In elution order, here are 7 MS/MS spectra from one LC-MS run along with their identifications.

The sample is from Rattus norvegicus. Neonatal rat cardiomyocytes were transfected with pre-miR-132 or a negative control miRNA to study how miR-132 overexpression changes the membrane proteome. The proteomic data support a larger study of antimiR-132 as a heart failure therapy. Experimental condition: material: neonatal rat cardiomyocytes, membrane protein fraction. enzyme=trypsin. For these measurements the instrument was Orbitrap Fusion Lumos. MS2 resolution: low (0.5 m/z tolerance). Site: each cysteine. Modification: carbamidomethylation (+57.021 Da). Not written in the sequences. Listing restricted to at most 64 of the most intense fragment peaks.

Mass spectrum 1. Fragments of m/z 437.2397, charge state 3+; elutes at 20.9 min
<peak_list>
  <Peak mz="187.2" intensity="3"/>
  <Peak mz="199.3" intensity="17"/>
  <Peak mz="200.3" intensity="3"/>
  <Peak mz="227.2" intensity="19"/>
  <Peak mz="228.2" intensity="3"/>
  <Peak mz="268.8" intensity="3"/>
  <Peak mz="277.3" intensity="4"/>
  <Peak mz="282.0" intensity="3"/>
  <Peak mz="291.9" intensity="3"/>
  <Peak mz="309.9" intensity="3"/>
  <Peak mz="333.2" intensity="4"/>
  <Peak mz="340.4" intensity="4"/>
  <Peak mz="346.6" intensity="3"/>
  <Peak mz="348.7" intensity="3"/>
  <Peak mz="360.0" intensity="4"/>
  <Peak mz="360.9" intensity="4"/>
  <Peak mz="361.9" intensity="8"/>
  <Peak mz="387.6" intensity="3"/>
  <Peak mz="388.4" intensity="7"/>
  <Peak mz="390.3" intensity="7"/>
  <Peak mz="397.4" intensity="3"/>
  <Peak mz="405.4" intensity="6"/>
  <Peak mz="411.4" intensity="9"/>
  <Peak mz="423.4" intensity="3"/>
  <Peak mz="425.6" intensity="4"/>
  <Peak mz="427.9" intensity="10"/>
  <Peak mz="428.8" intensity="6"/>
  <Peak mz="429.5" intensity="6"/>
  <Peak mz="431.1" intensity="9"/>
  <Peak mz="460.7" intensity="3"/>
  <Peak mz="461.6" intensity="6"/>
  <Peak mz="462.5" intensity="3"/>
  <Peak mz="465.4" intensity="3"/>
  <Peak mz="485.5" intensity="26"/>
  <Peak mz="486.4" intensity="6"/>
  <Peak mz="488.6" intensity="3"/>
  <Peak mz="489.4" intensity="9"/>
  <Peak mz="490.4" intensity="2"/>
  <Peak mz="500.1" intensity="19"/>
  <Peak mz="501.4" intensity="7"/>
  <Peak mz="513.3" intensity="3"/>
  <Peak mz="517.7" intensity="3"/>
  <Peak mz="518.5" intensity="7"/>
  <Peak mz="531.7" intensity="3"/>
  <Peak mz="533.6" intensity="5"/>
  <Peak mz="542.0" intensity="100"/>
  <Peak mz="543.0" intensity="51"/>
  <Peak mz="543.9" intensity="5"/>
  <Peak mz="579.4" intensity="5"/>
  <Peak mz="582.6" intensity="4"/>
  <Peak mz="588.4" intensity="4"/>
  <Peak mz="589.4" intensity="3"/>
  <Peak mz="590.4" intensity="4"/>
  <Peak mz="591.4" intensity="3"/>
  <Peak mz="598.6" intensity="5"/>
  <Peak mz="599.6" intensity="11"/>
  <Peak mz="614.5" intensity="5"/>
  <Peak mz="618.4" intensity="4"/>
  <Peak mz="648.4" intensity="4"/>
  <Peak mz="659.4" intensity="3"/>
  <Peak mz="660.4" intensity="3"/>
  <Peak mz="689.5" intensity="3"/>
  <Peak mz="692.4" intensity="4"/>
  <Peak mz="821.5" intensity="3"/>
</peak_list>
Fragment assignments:
501.4	y4+
614.5	y5+ +L
465.4	b4+
Top candidate: HQAQACLLLQK, probability 90%
Matched intensity: 3%
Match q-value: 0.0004

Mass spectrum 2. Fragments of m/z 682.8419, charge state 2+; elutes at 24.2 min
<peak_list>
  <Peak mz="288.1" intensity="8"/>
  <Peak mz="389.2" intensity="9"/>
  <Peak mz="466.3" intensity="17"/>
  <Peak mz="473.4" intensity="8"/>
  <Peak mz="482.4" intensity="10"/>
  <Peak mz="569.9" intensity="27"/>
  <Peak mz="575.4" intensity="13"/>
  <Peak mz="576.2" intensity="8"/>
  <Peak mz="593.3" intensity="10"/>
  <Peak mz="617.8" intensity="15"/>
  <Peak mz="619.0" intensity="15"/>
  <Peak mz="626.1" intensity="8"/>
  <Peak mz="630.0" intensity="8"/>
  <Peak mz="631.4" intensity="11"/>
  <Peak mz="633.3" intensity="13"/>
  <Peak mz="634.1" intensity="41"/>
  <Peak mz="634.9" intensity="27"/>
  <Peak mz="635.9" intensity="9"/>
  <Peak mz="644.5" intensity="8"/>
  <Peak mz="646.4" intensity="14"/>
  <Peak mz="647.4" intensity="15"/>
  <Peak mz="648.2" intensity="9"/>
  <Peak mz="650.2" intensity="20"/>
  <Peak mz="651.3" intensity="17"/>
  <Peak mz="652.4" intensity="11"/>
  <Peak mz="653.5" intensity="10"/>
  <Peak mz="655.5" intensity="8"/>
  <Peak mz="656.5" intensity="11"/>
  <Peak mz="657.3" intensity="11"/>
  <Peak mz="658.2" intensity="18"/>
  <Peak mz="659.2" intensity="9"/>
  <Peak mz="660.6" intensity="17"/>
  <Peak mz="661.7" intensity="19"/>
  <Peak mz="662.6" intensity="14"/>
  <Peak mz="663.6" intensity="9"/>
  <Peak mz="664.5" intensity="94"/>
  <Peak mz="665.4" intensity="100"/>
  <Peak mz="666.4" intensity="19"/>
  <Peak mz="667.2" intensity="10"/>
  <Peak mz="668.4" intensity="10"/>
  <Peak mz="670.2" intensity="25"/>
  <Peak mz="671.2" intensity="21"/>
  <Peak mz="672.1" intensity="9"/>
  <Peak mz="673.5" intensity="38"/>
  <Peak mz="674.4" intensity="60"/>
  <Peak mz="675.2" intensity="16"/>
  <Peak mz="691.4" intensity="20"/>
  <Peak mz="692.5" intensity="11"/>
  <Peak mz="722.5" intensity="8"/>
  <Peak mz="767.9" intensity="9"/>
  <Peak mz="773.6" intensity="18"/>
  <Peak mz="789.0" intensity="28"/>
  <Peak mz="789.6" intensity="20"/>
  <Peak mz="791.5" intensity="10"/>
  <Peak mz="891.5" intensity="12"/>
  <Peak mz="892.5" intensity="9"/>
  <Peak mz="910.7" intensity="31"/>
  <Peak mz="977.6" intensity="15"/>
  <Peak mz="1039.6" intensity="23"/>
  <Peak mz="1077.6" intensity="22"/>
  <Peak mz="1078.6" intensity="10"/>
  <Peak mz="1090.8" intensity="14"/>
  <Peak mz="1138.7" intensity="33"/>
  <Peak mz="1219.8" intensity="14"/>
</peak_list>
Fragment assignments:
473.4	y5+
691.4	y7+ +AF
891.5	y9+ +AE
1077.6	y11+ +GE
288.1	b2+ +MR
673.5	p-H2O++
692.5	y7+ M+1
1078.6	y11+ M+1
Top candidate: MRGEAEAFAVGAR, probability 90%
Matched intensity: 11%
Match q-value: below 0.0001

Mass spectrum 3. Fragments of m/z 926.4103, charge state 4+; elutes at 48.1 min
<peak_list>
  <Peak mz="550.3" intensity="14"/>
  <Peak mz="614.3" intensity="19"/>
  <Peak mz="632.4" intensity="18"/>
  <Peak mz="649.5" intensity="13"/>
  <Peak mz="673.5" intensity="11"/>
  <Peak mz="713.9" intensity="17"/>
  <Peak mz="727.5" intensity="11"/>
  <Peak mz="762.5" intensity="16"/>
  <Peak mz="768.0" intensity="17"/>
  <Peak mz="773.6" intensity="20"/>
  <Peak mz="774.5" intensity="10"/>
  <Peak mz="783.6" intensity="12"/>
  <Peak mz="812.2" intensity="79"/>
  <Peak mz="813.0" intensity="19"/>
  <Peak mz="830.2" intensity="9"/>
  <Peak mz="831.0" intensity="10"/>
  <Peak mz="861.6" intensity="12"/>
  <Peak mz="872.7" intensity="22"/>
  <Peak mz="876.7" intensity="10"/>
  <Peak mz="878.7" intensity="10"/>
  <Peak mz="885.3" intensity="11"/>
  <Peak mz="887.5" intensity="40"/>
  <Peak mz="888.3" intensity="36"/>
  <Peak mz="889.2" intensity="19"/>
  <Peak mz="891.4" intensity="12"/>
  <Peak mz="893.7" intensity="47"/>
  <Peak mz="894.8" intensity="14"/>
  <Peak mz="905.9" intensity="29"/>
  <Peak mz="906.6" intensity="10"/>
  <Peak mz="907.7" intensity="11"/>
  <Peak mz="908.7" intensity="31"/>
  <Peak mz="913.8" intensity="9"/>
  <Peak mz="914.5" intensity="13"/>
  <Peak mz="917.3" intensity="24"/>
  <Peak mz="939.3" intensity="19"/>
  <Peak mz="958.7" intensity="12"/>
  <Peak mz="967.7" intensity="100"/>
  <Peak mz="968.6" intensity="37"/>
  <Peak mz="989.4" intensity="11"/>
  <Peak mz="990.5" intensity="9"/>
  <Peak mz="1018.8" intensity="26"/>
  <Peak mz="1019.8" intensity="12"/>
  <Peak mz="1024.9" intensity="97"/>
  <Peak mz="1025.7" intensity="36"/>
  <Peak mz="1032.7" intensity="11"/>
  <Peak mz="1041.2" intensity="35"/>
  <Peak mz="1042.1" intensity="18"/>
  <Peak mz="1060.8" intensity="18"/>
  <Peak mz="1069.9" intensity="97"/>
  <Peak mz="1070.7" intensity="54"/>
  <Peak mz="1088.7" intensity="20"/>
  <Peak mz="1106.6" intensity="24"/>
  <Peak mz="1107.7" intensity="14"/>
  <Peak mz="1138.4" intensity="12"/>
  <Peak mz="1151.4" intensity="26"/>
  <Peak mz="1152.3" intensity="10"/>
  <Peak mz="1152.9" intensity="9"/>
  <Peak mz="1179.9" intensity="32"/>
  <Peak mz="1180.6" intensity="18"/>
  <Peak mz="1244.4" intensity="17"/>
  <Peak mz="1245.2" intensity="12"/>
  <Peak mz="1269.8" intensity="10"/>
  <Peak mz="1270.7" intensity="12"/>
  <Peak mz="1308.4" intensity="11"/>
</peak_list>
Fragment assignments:
773.6	y14++
939.3	y17++ +TDD
967.7	y18++ +G
1041.2	y19++ +F
1069.9	y20++ +G
1151.4	y21++ +Y
1179.9	y22++ +G
1308.4	y24++ +QE
1024.9	y28+++
632.4	b7+
989.4	b10+ +PME
885.3	b17++
913.8	b18++ +G
1180.6	y11-H2O+
614.3	b7-H2O+
1244.4	y23++ or b24-H2O++
Top candidate: QGSGSSQPMEVQEGYGFGTDDPYSSAEPHVSGMKR, probability 90%
Matched intensity: 37%
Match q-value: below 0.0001

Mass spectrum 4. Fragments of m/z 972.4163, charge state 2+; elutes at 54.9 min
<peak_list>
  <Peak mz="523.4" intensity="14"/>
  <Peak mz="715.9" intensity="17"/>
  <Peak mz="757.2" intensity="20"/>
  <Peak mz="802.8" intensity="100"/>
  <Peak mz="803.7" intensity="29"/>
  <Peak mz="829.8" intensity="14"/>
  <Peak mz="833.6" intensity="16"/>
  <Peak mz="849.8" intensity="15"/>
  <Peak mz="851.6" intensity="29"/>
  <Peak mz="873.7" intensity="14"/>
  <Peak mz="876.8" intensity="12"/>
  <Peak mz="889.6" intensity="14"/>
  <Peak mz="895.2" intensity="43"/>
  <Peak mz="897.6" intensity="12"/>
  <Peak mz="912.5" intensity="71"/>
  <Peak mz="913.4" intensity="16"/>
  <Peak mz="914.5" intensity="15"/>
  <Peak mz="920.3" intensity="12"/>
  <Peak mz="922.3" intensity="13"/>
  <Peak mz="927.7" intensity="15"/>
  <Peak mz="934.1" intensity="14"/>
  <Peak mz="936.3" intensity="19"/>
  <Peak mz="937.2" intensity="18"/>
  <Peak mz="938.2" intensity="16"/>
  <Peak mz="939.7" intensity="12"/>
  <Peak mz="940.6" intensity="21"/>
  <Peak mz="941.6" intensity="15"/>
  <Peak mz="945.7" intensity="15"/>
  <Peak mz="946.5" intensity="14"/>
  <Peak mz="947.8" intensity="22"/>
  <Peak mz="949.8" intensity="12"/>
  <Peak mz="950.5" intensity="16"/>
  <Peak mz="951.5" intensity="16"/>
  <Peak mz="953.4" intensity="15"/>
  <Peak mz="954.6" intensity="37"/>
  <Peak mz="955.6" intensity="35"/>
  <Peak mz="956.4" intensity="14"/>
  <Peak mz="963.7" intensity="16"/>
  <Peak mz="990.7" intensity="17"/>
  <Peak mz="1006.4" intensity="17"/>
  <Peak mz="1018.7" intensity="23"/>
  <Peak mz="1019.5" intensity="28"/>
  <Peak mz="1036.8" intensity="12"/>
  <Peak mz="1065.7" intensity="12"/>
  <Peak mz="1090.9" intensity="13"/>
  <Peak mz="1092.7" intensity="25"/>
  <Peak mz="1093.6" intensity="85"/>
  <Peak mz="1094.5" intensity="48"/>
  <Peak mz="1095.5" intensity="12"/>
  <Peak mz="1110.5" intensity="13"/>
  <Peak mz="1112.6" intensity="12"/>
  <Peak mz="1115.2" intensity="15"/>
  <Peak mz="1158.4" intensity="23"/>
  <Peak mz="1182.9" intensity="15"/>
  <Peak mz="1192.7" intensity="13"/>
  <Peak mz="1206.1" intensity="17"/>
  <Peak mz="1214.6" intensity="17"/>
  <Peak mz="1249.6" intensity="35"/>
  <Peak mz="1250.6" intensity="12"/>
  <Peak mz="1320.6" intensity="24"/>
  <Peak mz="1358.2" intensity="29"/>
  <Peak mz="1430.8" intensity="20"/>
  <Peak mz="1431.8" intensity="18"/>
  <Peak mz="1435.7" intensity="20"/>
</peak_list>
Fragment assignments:
1006.4	y8+
1093.6	y9+ +S
1192.7	y10+ +V
1249.6	y11+ +G
1320.6	y12+ +A
1435.7	y13+ +D
873.7	y15++ +YF
851.6	b8+
963.7	p-H2O++
1094.5	y9+ M+1
1250.6	y11+ M+1
Top candidate: TPYFDAGVSCADQEMPR, probability 99%
Matched intensity: 23%
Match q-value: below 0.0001

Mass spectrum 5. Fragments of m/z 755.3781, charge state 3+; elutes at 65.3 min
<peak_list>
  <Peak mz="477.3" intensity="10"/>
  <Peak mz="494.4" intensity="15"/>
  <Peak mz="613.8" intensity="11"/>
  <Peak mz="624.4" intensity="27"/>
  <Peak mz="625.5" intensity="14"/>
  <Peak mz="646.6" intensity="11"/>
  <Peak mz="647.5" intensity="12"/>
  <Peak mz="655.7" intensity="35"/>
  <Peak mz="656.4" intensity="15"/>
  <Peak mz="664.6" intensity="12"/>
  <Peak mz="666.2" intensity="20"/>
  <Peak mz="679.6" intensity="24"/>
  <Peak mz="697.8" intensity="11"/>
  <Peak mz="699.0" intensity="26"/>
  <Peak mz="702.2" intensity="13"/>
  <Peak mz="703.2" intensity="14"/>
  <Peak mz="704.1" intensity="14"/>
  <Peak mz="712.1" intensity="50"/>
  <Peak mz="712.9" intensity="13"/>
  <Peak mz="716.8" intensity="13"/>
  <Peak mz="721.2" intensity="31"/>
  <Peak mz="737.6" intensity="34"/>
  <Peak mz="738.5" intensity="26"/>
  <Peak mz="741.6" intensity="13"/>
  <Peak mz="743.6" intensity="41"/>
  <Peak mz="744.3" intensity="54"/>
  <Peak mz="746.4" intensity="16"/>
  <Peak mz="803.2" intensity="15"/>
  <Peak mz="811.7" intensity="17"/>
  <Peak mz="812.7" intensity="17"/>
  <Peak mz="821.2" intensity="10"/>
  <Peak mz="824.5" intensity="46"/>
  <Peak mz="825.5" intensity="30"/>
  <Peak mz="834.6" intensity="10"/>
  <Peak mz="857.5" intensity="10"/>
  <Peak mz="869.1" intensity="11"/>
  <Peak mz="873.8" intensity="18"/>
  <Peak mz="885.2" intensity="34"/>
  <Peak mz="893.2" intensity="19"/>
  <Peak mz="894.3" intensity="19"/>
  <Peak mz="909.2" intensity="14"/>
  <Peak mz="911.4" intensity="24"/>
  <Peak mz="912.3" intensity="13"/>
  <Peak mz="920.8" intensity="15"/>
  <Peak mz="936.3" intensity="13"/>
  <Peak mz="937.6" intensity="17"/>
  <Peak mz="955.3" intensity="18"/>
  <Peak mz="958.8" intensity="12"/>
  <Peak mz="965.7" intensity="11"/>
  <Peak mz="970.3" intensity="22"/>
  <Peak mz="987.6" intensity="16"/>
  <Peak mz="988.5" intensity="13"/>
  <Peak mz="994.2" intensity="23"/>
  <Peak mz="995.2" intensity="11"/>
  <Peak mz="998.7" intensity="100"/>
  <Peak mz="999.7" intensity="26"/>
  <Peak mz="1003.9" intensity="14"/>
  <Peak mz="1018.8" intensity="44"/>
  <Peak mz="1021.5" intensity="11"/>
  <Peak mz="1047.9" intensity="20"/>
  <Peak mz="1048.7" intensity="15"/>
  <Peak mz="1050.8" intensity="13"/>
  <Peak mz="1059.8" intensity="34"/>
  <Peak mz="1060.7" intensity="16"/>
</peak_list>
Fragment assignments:
477.3	y4+
624.4	y5+ +F
737.6	y6+ +L
824.5	y7+ +S
937.6	y8+ +I
1047.9	y19++
613.8	b12++
664.6	b13++ +T
721.2	b14++ +I
821.2	b16++ +SL
958.8	b18++ +FQ
994.2	b19++ +A
1059.8	b20++ +M
712.1	b14-H2O++
625.5	y5+ M+1
825.5	y7+ M+1
Top candidate: AVTGYKDPYSGSTISLFQAMK, probability 99%
Matched intensity: 28%
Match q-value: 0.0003

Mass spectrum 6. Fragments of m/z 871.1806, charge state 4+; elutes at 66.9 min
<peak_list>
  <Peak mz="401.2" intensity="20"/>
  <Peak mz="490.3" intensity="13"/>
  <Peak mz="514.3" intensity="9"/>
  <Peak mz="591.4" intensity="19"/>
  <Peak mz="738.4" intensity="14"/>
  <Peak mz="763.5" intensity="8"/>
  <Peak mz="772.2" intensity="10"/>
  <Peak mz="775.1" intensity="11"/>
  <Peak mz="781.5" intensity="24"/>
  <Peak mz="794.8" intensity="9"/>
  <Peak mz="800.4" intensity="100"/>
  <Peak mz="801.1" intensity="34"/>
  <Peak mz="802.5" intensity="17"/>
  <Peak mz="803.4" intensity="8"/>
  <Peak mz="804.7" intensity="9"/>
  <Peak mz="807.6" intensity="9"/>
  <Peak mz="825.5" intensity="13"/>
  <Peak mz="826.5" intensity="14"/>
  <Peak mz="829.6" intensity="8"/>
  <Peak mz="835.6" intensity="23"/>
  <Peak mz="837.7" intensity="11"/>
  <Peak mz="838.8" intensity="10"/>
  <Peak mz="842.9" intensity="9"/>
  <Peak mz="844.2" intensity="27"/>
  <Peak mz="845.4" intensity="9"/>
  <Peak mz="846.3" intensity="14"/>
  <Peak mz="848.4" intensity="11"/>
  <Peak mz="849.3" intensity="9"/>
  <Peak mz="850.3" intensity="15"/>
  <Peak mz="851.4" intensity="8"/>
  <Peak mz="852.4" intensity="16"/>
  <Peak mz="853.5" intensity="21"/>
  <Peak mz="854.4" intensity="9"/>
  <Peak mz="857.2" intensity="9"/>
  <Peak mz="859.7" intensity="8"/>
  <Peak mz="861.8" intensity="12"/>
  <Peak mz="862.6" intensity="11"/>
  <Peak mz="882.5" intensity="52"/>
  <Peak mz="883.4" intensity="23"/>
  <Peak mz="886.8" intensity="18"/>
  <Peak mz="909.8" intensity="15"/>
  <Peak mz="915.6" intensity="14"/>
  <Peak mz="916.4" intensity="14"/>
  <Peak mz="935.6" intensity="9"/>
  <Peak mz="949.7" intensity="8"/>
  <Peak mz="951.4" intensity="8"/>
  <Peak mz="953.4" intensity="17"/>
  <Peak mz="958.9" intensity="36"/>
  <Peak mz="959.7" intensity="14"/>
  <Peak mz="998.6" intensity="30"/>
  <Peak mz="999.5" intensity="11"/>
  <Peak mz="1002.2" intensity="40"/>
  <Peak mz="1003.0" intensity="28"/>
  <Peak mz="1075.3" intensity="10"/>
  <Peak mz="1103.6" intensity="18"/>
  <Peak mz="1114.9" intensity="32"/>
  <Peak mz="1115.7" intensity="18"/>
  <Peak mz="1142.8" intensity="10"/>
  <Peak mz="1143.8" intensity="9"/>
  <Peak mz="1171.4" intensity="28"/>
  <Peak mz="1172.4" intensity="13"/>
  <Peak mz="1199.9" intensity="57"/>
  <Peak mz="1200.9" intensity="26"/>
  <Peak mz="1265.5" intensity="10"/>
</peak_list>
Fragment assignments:
490.3	y4+
591.4	y5+ +T
738.4	y6+ +F
825.5	y7+ +S
882.5	y8+ +G
953.4	y9+ +A
1114.9	b22++
1171.4	b23++ +I
1199.9	b24++ +G
800.4	b24+++
1265.5	b25++ +M
915.6	b9-H2O+ or b28+++
883.4	y8+ M+1
Top candidate: ANLEAFTADKDVAITNDKPAAAIGMAGSFTDAER, probability 90%
Matched intensity: 34%
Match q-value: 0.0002

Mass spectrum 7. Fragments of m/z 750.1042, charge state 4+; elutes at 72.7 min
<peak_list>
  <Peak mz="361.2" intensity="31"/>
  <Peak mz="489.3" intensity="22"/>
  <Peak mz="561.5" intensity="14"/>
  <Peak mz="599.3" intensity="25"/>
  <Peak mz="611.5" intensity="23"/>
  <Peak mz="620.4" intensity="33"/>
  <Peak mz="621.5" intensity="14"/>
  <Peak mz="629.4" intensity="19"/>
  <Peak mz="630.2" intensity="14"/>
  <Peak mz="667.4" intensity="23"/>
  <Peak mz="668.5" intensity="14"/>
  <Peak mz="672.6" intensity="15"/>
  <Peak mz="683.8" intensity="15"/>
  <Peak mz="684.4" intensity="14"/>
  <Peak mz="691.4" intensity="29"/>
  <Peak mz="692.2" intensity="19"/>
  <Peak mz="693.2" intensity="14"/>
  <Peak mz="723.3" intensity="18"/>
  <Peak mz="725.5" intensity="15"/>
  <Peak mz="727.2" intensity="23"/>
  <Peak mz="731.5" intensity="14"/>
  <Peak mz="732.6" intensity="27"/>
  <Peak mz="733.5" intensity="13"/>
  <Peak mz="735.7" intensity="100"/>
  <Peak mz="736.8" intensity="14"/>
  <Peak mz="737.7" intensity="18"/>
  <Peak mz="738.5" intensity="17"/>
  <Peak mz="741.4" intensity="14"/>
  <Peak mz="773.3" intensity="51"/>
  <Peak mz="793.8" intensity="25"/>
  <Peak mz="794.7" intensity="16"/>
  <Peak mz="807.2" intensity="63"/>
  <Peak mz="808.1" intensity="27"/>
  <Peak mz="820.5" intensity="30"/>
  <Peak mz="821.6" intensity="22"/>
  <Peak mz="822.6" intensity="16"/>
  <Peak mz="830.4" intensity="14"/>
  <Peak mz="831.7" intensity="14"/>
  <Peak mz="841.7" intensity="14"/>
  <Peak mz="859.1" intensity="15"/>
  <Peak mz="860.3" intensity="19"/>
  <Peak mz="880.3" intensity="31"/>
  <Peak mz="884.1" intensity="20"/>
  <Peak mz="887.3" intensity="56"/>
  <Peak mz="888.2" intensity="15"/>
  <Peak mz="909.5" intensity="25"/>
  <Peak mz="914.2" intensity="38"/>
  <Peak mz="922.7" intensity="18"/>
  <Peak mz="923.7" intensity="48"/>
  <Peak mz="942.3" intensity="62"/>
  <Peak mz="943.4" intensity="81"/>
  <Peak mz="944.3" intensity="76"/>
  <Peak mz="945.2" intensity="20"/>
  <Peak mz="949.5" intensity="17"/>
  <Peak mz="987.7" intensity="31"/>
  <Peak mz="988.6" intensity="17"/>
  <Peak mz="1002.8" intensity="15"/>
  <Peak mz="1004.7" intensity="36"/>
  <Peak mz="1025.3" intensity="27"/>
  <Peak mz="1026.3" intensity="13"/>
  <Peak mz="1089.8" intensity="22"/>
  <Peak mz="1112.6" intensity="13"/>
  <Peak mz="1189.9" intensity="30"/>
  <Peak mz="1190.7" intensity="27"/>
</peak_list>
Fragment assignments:
361.2	y2+ +WR
489.3	y3+ +Q
620.4	y4+ +M
820.5	y6+ +AE
949.5	y7+ +E
1112.6	y8+ +Y
807.2	b14++
887.3	b15++ +C
943.4	b16++ +I
1025.3	b17++ +Y
1089.8	b18++ +E
1189.9	b20++ +AE
731.5	y5-H2O+
621.5	y4+ M+1
Top candidate: RVPDITECKEGDVICIYEAEMQWR, probability 90%
Matched intensity: 27%
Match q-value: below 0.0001